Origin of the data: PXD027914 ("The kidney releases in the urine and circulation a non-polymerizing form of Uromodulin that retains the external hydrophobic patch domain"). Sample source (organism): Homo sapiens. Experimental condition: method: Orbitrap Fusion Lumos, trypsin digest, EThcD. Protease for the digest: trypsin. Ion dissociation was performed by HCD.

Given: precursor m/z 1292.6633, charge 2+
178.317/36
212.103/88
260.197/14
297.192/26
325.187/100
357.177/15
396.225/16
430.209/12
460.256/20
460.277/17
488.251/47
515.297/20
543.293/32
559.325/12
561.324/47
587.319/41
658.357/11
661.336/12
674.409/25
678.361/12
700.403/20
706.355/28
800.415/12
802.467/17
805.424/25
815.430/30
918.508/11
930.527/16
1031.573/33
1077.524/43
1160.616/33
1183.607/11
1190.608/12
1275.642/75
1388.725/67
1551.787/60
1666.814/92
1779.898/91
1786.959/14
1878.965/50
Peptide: FAPNIYVLDYLN(deam)ETQQLTAELK
Confidence in the match: high, 99%
Other candidates: none close
Molecular formula: C119H182N26O38 | Calculated monoisotopic mass: 2583.3108 Da | Error: +0.5 ppm | Cleavages seen: 17 of 21 | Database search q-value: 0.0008 | Organism: Bos taurus | Order taken from the database: F1-A2, P3-N4, A19-E20, L21-K22
Ion assignments:
178.317/36 "unassigned"
212.103/88 "internal PN"
260.197/14 "y2"
297.192/26 "unassigned"
325.187/100 "internal PNI"
357.177/15 "unassigned"
396.225/16 "internal APNI"
430.209/12 "b4"
460.256/20 "unassigned"
460.277/17 "y4"
488.251/47 "internal PNIY"
515.297/20 "a5"
543.293/32 "b5"
559.325/12 "unassigned"
561.324/47 "y5"
587.319/41 "internal PNIYV"
658.357/11 "unassigned"
661.336/12 "unassigned"
674.409/25 "y6"
678.361/12 "a6"
700.403/20 "internal PNIYVL"
706.355/28 "b6"
800.415/12 "unassigned"
802.467/17 "y7"
805.424/25 "b7"
815.430/30 "unassigned"
918.508/11 "b8"
930.527/16 "y8"
1031.573/33 "y9"
1077.524/43 "unassigned"
1160.616/33 "y10"
1183.607/11 "y20++"
1190.608/12 "unassigned"
1275.642/75 "y11"
1388.725/67 "y12"
1551.787/60 "y13"
1666.814/92 "y14"
1779.898/91 "y15"
1786.959/14 "unassigned"
1878.965/50 "y16"